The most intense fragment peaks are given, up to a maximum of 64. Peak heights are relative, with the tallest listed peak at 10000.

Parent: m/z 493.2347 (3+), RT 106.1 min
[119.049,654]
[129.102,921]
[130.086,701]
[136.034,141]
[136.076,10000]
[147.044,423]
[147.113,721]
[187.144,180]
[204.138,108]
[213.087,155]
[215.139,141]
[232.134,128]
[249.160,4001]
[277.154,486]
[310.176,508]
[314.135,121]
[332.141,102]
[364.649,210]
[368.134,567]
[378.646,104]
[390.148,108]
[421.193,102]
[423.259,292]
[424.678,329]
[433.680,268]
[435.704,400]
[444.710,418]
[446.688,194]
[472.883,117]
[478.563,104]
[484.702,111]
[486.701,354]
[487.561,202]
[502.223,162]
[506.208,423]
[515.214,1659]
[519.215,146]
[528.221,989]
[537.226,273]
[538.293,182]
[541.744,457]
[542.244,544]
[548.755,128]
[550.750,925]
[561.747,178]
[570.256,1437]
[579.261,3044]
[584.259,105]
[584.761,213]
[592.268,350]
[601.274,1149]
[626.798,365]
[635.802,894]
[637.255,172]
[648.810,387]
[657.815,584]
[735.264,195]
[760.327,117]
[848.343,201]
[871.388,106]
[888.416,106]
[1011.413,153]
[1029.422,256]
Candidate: no reliable match
Observed mass: 1476.682 Da

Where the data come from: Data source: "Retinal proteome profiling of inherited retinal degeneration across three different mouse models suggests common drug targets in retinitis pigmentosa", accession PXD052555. Source species: Mus musculus. The sample: material: retina; genotype: wild type; health: healthy; time: postnatal day 38; setting: dark rearing to postnatal day 28, then cyclic light rearing for 9 days; sex: female. The protease here was trypsin. Spectra were recorded on Q Exactive using HCD fragmentation.